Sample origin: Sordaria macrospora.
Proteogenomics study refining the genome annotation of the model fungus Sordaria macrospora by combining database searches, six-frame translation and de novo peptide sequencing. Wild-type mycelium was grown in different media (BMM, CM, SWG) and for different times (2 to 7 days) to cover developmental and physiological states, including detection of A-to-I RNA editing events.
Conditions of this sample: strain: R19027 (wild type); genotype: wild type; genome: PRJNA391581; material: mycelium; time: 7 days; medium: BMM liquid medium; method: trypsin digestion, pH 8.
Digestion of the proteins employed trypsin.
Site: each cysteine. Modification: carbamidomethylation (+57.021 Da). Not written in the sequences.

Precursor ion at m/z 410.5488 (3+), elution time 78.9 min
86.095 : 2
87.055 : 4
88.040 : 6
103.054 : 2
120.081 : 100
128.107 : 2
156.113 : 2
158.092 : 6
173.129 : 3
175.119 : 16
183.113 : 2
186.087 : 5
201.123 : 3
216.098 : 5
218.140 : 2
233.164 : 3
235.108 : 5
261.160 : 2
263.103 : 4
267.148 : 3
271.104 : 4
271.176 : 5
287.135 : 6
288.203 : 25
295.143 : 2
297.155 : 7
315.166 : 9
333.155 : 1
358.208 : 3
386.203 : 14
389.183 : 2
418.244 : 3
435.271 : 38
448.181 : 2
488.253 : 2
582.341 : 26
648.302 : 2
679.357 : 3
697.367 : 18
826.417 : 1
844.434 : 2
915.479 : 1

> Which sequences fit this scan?
#1 VTNAFDFFLR, very high

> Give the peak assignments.
mz,ion
120.081,imm. F
435.271,y3
582.341,y4
288.203,y2
697.367,y5
175.119,y1
386.203,b4
315.166,b3
297.155,b3-H2O
287.135,internal TNA
158.092,y1-NH3
88.040,imm. D
235.108,internal FD-CO
216.098,internal TN
271.176,y2-NH3
186.087,internal NA
87.055,imm. N
263.103,internal FD
201.123,b2
173.129,a2
233.164,internal FL-CO
267.148,internal FF-CO
418.244,y3-NH3
358.208,a4
679.357,y5-H2O
86.095,imm. L/I
844.434,y6
448.181,internal NAFD
183.113,b2-H2O
648.302,b6
295.143,internal FF
261.160,internal FL
218.140,y3++
915.479,y7
333.155,internal NAF
826.417,y6-H2O

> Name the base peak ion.
The peak at m/z 120.081 is imm. F: the immonium ion of phenylalanine.

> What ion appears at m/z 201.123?
m/z 201.123 is assigned as b2, that is, the first 2 residues (VT), charge 1+.

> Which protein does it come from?
Aspartate--tRNA ligase, cytoplasmic (SMACR_00193, A0A8S9A0Y6), residues 496 to 505.

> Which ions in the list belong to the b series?
b2, b3, b4 and b6.